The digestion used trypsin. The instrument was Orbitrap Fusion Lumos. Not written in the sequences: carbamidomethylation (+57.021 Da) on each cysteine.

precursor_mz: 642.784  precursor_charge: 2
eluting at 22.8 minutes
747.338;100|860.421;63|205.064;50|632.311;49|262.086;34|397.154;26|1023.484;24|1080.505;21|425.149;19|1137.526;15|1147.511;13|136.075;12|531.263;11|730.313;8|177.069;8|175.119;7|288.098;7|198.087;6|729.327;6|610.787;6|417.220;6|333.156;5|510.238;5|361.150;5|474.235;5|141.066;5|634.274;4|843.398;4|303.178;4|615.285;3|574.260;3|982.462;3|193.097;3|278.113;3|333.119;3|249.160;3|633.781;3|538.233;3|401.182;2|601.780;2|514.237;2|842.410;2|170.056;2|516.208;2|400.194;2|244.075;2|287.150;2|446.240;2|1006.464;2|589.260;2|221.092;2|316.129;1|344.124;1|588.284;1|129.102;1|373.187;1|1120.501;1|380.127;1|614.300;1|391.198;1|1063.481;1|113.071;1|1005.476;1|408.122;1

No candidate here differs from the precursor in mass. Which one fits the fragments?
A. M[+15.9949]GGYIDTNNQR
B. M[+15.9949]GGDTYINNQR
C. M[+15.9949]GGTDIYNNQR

A: M[+15.9949]GGYIDTNNQR. Matched b and y ions per candidate: 14 for A, 9 for B and 9 for C.

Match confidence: confident
Marked peaks: 136.075 is imm. Y | 141.066 is b2-64 | 175.119 is y1 | 177.069 is a2 | 193.097 is int. GY-28 | 198.087 is b3-64 | 205.064 is b2 | 221.092 is int. GY | 244.075 is b3-18 | 262.086 is b3 | 278.113 is int. GGY | 303.178 is y2 | 361.150 is b4-64 | 391.198 is int. GGYI | 397.154 is a4 | 400.194 is y3-17 | 417.220 is y3 | 425.149 is b4 | 474.235 is b5-64 | 510.238 is a5 | 514.237 is y4-17 | 531.263 is y4 | 538.233 is b5 | 589.260 is b6-64 | 610.787 is p-64^2 | 614.300 is y5-18 | 615.285 is y5-17 | 632.311 is y5 | 633.781 is p-18^2 | 634.274 is p-17^2 | 729.327 is y6-18 | 730.313 is y6-17 | 747.338 is y6 | 842.410 is y7-18 | 843.398 is y7-17 | 860.421 is y7 | 1005.476 is y8-18 | 1006.464 is y8-17 | 1023.484 is y8 | 1063.481 is y9-17 | 1080.505 is y9 | 1120.501 is y10-17 | 1137.526 is y10